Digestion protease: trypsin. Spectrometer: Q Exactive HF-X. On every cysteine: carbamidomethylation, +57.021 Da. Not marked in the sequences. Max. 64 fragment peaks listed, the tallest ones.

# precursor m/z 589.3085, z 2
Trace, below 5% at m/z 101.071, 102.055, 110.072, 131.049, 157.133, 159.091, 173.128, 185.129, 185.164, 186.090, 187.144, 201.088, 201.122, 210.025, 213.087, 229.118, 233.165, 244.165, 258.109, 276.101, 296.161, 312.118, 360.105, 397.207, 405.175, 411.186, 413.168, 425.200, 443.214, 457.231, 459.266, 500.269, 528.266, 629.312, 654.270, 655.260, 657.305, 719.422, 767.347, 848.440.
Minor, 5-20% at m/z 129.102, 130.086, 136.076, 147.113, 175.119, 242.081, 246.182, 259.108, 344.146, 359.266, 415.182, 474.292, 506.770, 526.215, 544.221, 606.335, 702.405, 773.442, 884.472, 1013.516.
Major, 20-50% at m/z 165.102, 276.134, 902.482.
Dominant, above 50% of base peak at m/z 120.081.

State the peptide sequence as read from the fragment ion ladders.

The neutral mass of the precursor (m/z 589.3085, 2+) is 1176.602 Da.

y ladder (C-terminus first), start = water + proton (19.018):
y1 147.113: +128.095 = K
y2 246.182: +99.069 = V
y3 359.266: +113.084 = L/I
y4 474.292: +115.026 = D
y6 702.405: +228.113 = maybe D + L/I, or E + V, or M + P; order not shown
y7 773.442: +71.037 = A
y8 902.482: +129.040 = E
Gap between the last y ion and the whole peptide (MH+): 275.13 = maybe F + Q, or K + M(+15.99); order not shown

b fragments, read from the N-terminus, starting with one proton (1.007):
b2 276.134: +275.127 = maybe F + Q, or K + M(+15.99); order not shown
b3 405.175: +129.041 = E

Result: <gap 275.127>EA<gap 228.113>DLVK, incomplete where a mass is shown. Each L may be isoleucine.

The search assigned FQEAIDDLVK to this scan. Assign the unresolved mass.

Gap 275.127 -> FQ (275.127)
Gap 228.113 -> ID (228.111)
Calculated mass 1176.603 Da; observed 1176.602 Da.

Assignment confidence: secure
Identified fragments: Imm-Q at 101.071, Imm-E at 102.055, Imm-F at 120.081, y1-H2O at 129.102, y1-NH3 at 130.086, y1 at 147.113, internal AI-CO at 157.133, internal AI at 185.129, internal EA at 201.088, internal ID-CO at 201.122, internal ID at 229.118, y2 at 246.182, internal QE at 258.109, b2-NH3 at 259.108, b2 at 276.134, internal IDD at 344.146, y3 at 359.266, b3 at 405.175, internal AIDD at 415.182, internal DDLV at 443.214, internal IDDL at 457.231, y4 at 474.292, y9-H2O++ at 506.770, y6 at 702.405, y7 at 773.442, y8-H2O at 884.472, y8 at 902.482, y9-NH3 at 1013.516